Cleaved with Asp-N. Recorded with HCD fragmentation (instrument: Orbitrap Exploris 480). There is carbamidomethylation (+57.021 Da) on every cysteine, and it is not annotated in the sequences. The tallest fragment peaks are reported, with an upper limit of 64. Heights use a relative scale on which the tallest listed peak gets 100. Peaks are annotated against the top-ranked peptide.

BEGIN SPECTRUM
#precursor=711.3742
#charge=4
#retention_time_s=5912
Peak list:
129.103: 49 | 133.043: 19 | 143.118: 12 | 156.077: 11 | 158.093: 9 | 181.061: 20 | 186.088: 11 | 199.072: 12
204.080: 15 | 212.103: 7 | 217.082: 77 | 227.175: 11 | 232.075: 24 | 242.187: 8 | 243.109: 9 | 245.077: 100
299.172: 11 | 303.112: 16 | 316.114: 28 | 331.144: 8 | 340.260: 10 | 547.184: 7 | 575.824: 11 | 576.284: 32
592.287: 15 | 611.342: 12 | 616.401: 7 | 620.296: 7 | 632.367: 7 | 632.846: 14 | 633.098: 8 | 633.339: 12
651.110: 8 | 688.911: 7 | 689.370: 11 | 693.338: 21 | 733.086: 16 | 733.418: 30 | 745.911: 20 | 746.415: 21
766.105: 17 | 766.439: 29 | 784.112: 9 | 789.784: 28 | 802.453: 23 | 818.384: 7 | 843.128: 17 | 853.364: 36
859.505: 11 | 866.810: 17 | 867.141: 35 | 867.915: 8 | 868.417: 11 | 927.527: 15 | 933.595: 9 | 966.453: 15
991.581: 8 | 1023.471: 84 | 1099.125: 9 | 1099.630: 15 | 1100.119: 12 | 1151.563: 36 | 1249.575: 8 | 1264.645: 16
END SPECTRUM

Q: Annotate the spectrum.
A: 592.287 y(5)+ | 693.338 y(6)+ +T | 853.364 y(7)+ +C | 966.453 y(8)+ +L | 1023.471 y(9)+ +G | 1151.563 y(10)+ +K | 576.284 y(10)++ | 1264.645 y(11)+ +I | 689.370 y(12)++ +L | 745.911 y(13)++ +L | 802.453 y(14)++ +I | 927.527 y(16)++ +HL | 991.581 y(17)++ +K | 1099.125 y(19)++ +SQ | 733.086 y(19)+++ | 766.105 y(20)+++ +V | 789.784 y(21)+++ +A | 843.128 y(22)+++ +C | 866.810 y(23)+++ +A | 245.077 b(2)+ +DE | 316.114 b(3)+ +A | 547.184 b(5)+ +CA | 620.296 b(11)++ | 217.082 a(2)+ | 204.080 int. AC-CO | 227.175 int. LI | 232.075 int. AC | 242.187 int. IK | 303.112 int. ACA | 331.144 int. CAV | 340.260 int. LIL | 133.043 Imm-C(cam) | 733.418 y(19)+++ isotope | 746.415 y(13)++ isotope | 766.439 y(20)+++ isotope | 867.141 y(23)+++ isotope | 1099.630 y(19)++ isotope

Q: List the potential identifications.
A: DEACAVSQKHLILLIKGLCTGCSRL
Confidence in the match: very strong

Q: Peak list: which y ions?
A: y5, y6, y7, y8, y9, y10, y11, y12, y13, y14, y16, y17, y19, y20, y21, y22 and y23.

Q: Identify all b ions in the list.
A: b2, b3, b5 and b11.

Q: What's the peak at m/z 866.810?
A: m/z 866.810 is labelled y(23)+++, which refers to the last 23 residues (ACAVSQKHLILLIKGLCTGCSRL), charge 3+.